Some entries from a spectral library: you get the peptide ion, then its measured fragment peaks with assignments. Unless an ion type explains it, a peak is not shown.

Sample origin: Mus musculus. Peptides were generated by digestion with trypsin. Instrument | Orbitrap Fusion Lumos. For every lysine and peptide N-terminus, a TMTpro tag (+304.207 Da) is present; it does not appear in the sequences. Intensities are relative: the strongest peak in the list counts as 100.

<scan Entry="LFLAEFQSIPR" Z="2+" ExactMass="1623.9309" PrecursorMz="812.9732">
<mass>418.2981 1207.6459 272.1714 878.5292 747.4149 565.3666 1060.5776 390.3034 678.4503 947.4929 255.1447 305.2140 749.4880 120.0805 1025.5963 175.1185 876.4562 472.2875 1240.6873 385.2551 276.1338 1335.7566 1222.6742 461.2370 537.3716 1153.6559 600.3452 201.0863 261.1582 158.0919</mass>
<y>100 95 75 70 62 58 49 48 46 46 43 40 36 27 25 25 21 16 14 14 12 11 11 11 10 10 8 7 7 7</y>
<label>"b1" "y10" "y2" "b5" "y6" "b2" "y9" "a1" "b3" "y8" "y2-NH3" "tag ion" "b4" "immonium F" "b6" "y1" "y7" "y4" "b8" "y3" "internal FQ" "b9-H2O" "b8-H2O" "internal FLAE" "a2" "b7" "y5" "internal AE" "internal FL" "y1-NH3"</label>
</scan>
Confidence: confident

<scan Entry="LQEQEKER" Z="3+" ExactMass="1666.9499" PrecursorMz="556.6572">
<mass>175.1187 305.2140 546.3566 1250.6622 993.5630 675.3981 736.4628 1122.6034 932.4976 390.3028 803.4567 719.4354 848.4752 304.1622 647.4034 865.5027 904.5016</mass>
<y>100 50 49 45 42 39 23 20 19 19 18 10 10 10 9 8 7</y>
<label>"y1" "tag ion" "b2" "y7" "y5" "b3" "y3" "y6" "b5" "a1" "b4" "y3-NH3" "y4-NH3" "y2" "a3" "y4" "a5"</label>
</scan>
Confidence: confident